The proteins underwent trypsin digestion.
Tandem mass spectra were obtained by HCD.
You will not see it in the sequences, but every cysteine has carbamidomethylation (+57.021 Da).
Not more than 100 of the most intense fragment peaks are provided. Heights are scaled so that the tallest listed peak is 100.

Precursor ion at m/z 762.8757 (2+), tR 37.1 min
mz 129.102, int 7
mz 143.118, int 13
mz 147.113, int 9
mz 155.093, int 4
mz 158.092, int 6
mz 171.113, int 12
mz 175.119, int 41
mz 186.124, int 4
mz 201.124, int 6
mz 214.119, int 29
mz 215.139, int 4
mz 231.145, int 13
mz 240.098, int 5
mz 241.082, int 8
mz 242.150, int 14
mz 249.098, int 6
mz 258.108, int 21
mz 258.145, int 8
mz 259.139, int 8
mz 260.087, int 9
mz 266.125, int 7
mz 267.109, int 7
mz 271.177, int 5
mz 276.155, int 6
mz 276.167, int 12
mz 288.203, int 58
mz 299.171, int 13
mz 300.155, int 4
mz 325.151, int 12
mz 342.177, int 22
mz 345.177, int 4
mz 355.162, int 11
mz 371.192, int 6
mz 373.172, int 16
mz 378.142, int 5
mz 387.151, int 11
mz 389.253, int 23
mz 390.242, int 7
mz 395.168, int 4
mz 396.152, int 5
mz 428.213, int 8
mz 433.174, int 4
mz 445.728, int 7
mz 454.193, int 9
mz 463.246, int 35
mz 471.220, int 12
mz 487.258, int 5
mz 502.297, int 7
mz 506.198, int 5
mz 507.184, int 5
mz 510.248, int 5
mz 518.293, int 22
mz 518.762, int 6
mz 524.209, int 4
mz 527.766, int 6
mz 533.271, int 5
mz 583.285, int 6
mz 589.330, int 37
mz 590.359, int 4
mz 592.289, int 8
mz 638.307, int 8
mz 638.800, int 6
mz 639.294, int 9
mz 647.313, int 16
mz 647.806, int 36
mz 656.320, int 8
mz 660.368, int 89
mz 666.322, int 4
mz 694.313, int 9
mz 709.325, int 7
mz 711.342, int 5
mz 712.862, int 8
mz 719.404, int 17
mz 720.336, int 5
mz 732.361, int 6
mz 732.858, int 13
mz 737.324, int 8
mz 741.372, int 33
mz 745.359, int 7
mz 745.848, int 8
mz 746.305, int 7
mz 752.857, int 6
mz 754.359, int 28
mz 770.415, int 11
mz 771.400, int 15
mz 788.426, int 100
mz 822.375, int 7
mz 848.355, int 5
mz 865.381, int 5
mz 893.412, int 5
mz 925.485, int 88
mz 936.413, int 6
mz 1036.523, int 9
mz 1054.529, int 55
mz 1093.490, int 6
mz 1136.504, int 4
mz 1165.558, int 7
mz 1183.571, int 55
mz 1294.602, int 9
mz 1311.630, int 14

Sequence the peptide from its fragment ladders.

Precursor (2+) at m/z 762.8757: neutral mass 1523.737 Da.

From a start of water plus a proton (19.018), the y ions read from the C-terminal end:
y1 175.119: +156.101 = R
y2 276.167: +101.048 = T
y3 389.253: +113.086 = L/I
y4 518.293: +129.040 = E
y5 589.330: +71.037 = A
y6 660.368: +71.038 = A
y7 788.426: +128.058 = Q
y8 925.485: +137.059 = H
y9 1054.529: +129.044 = E
y10 1183.571: +129.042 = E
y11 1311.630: +128.059 = Q
MH+ minus the last y ion: 213.11 = a gap, perhaps G + R, or N + V

b-ion ladder, read starting at the N-terminus, from a single proton (1.007):
b2 214.119: +213.112 = a gap, perhaps G + R, or N + V
b3 342.177: +128.058 = Q
b4 471.220: +129.043 = E
b6 737.324: +266.104 = a gap, perhaps E + H
b7 865.381: +128.057 = Q
b8 936.413: +71.032 = A
b10 1136.504: +200.091 = a gap, perhaps A + E
MH+ minus water minus the last b ion: 370.23 = an open gap

Putting the steps together: [213.112 Da]QEEHQAAELTR. This is not a full sequence. L is written for L/I.

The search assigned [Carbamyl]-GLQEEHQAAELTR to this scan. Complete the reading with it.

213.112 Da is [Carbamyl]-GL, whose residues add up to 213.111.
The peptide's calculated mass is 1523.733 Da.

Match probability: 99%
Peak assignments: y7+ (788.426), y6+ (660.368), y8+ (925.485), y10+ (1183.571), y9+ (1054.529), y1+ (175.119), y5+ (589.330), y11-NH3++ (647.806), y8++ (463.246), b2+ (214.119), p-NH3++ (754.359), y3+ (389.253), y4+ (518.293), b3+ (342.177), internal-QE (258.108), y11-H2O++ (647.313), y7-NH3+ (771.400), internal-LQ (242.150), y11+ (1311.630), b3-NH3+ (325.151), b4+ (471.220), y2+ (276.167), internal-QEE (387.151), y7-H2O+ (770.415), y11-NH3+ (1294.602), y9-H2O+ (1036.523), b4-NH3+ (454.193), b6+ (737.324), y10++ (592.289), y12++ (712.862), y2-NH3+ (259.139), y11++ (656.320), internal-HQ (266.125), y10-H2O+ (1165.558), internal-EH (267.109), a6+ (709.325), internal-EH-H2O (249.098), y10-H2O++ (583.285), y1-NH3+ (158.092), internal-LQE (371.192), b8+ (936.413), y9-H2O++ (518.762), y9++ (527.766), b7-NH3+ (848.355), internal-EEH-H2O (378.142), internal-EEH (396.152), b7+ (865.381), internal-QE-H2O (240.098), internal-QEEH (524.209), a2+ (186.124), internal-LT (215.139), b10+ (1136.504), internal-EHQ (395.168)